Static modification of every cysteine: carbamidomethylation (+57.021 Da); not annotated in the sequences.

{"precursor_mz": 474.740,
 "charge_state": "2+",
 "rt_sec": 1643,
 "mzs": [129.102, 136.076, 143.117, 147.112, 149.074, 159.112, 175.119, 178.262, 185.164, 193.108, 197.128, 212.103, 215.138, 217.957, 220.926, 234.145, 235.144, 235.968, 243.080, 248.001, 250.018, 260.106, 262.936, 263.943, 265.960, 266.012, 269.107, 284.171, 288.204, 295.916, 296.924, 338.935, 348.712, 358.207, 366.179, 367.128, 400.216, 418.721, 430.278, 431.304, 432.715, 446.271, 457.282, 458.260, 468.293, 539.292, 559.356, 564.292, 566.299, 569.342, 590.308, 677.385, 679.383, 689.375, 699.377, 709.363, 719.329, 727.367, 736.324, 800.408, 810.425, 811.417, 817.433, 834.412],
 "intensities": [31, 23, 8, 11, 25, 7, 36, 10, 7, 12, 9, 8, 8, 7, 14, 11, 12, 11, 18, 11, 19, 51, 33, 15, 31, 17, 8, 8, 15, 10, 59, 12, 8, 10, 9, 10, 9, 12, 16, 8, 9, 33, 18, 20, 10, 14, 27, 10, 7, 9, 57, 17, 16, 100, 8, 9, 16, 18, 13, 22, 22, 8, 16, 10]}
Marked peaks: 175.119 y1 | 430.278 y4 | 590.308 y5 | 689.375 y6 | 817.433 y7 | 260.106 b2 | 800.408 y7-NH3 | 243.080 b2-NH3
Sequences that fit:
  MQVCAIAR - 99%
Chemical formula: C38H69N13O11S2
Monoisotopic mass: 947.4681 Da
Share of listed intensity explained: 28%
Source protein: ATP-binding cassette sub-family A member 6 (Abca6, Q8K441)
Protein positions: 835-842
Taxon: Mus musculus
Observed mass: 947.465 Da
Residues the ladder does not order: A5-A7

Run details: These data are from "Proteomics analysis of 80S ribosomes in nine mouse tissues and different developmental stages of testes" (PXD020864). Sample: Mus musculus. Digestion was done with trypsin. MS/MS on Orbitrap Fusion Lumos, fragmentation by HCD.